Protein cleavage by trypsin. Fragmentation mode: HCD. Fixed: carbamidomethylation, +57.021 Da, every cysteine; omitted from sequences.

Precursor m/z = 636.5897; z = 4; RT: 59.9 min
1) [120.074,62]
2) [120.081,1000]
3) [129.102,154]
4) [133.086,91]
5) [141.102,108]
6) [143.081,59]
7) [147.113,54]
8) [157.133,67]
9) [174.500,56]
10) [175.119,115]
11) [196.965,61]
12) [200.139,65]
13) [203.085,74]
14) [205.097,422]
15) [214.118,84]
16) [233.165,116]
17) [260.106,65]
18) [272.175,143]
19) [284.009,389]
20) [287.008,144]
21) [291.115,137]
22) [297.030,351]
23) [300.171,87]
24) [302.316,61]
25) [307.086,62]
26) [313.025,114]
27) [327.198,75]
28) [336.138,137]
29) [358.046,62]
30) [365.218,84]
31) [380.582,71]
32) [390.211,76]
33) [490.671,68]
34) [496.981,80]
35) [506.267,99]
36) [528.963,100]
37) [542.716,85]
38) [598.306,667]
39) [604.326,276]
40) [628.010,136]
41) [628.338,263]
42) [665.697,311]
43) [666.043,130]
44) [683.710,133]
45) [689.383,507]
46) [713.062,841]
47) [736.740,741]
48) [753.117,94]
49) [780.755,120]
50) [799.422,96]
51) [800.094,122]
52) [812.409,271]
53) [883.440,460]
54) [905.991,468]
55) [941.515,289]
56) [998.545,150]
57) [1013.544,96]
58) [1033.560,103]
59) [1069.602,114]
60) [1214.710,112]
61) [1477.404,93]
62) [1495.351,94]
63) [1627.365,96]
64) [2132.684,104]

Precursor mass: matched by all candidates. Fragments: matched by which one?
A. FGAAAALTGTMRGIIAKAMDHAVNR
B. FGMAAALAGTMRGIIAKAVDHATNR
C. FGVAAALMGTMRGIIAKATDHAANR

B
b and y ions matched in the spectrum: 3 for A, 18 for B and 3 for C.

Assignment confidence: confident
What each peak is: 120.08 imm. F | 143.08 internal AA | 175.12 y1 | 200.14 internal AK | 203.09 internal MA | 205.10 b2 | 214.12 internal AAA | 260.11 internal GMA | 336.14 b3 | 390.21 y3 | 506.27 y9²⁺ | 598.31 y5 | 604.33 y17³⁺ | 628.01 y18³⁺ | 665.70 y19³⁺ | 689.38 y20³⁺ | 713.06 y21³⁺ | 736.74 y22³⁺ | 799.42 y24³⁺ | 812.41 y7 | 883.44 y8 | 905.99 y17²⁺ | 941.52 y18²⁺ | 1033.56 y20²⁺